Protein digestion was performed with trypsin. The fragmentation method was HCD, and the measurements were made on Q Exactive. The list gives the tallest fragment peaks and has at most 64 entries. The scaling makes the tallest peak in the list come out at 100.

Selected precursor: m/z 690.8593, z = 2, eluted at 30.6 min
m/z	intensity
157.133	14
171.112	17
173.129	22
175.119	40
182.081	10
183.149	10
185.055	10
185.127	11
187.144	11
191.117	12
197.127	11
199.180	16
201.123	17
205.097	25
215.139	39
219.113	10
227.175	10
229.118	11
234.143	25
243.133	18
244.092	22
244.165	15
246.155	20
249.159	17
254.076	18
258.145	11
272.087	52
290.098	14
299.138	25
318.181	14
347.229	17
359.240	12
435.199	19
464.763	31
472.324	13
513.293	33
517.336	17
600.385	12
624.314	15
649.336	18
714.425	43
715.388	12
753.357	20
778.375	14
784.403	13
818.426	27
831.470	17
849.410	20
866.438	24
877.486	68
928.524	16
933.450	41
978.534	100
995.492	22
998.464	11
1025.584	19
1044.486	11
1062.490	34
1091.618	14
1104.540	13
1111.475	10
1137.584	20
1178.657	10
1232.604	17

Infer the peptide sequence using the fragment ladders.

The precursor, m/z 690.8593 with charge state 2+, has neutral mass 1379.704 Da.

Here is the y series, read from the C-terminus and starting from water plus a proton (19.018):
y1 175.119: +156.101 = R
y2 246.155: +71.036 = A
y3 359.240: +113.085 = L/I
y4 472.324: +113.084 = L/I
y5 600.385: +128.061 = Q
y6 714.425: +114.040 = N
y7 877.486: +163.061 = Y
y8 978.534: +101.048 = T
y9 1091.618: +113.084 = L/I
y10 1178.657: +87.039 = S
MH+ minus the last y ion: 202.05 = maybe D + S; order not shown

Result: [202.05 Da]SLTYNQLLAR, incomplete where a mass is shown. Mass does not tell L from I, so L stands for either.

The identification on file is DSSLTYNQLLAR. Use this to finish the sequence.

202.05: DS, 202.059 by calculation
Total: 1379.704 Da calculated, 1379.704 Da from the precursor.

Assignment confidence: 99%
Peaks accounted for: 175.12: y1+; 185.06: b2-H2O+; 246.16: y2+; 272.09: b3-H2O+; 290.10: b3+; 359.24: y3+; 472.32: y4+; 600.39: y5+; 714.43: y6+; 877.49: y7+; 978.53: y8+; 1091.62: y9+; 1178.66: y10+